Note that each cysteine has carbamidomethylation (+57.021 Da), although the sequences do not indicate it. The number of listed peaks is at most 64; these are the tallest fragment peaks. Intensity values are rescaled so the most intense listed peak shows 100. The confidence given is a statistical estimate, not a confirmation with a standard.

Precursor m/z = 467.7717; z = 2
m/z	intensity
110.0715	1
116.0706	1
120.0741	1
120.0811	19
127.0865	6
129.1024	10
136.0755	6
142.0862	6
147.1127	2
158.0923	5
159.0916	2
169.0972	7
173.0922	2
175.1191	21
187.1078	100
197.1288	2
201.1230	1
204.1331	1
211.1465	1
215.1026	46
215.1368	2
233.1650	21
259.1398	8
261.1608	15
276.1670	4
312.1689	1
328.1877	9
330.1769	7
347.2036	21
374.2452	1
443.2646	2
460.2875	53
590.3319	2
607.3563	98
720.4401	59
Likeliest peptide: DVIFIATR
Assignment confidence: firm
Mods: none
Monoisotopic mass: 933.5284 Da
Error: +0.5 ppm
Intensity explained: 91%
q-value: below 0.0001
Ions assigned:
- 175.12: y(1)
- 276.17: y(2)
- 347.20: y(3)
- 460.29: y(4)
- 607.36: y(5)
- 720.44: y(6)
- 215.10: b(2)
- 328.19: b(3)
- 158.09: y(1)-NH3
- 259.14: y(2)-NH3
- 330.18: y(3)-NH3
- 443.26: y(4)-NH3
- 590.33: y(5)-NH3
- 187.11: a(2)
- 173.09: internal AT
- 233.17: internal IF-CO
- 261.16: internal IF
- 374.25: internal IFI
- 120.08: F immonium

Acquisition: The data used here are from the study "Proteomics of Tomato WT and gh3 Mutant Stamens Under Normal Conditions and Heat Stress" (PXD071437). The biological source of the sample is Solanum lycopersicum. The peptides come from proteins digested with trypsin. Data were collected on Q Exactive.